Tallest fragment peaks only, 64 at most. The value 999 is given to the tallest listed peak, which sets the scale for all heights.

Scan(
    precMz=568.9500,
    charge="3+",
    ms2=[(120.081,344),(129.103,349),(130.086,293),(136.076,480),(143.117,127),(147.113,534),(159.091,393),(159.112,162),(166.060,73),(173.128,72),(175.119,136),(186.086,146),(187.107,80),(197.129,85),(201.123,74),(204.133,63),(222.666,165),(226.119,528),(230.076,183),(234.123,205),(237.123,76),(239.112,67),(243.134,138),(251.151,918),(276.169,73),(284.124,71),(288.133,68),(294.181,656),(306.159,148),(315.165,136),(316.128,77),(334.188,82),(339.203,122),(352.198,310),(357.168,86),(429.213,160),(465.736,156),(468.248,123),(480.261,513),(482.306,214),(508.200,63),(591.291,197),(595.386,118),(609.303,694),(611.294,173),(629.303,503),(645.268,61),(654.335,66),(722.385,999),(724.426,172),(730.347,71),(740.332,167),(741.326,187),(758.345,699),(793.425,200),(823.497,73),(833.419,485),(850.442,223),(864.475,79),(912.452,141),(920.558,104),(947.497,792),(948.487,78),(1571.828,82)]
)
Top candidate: LHTYNEPQIEWFK
Certainty: secure, 99%
Formula: C81H113N19O22
Calculated mass: 1703.8308 Da
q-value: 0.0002
Termini: one end was not made by the enzyme
Order not shown by the fragments: L1-H2, Y4-N5
Peaks accounted for: y5 = 722.385; b2 = 251.151; y7 = 947.497; b6 = 758.345; y4 = 609.303; y2 = 294.181; y1 = 147.113; int PQ = 226.119; y3 = 480.261; b5 = 629.303; y6-NH3 = 833.419; imm Y = 136.076; imm W = 159.091; y1-H2O = 129.103; imm F = 120.081; b3 = 352.198; y1-NH3 = 130.086; y6 = 850.442; y4-H2O = 591.291; b6-NH3 = 741.326; b5-H2O = 611.294; b6-H2O = 740.332; int IEW = 429.213; y7-NH3²⁺ = 465.736; int IE = 243.134; int EPQI = 468.248; int PQI = 339.203; b3-H2O = 334.188; int EW = 316.128; y2-H2O = 276.169; a6 = 730.347; int EW-CO = 288.133; int HT = 239.112; int TYNE = 508.200

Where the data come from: Biological source: Verticillium dahliae JR2. The sample: strain: JR2; material: mycelium; medium: simulated xylem medium; time: 2 days; extract: GFP pull-down eluate. Digestion enzyme: trypsin. The data come from Q Exactive HF. Fragments with a clear isotope pattern were recalculated as singly charged ions.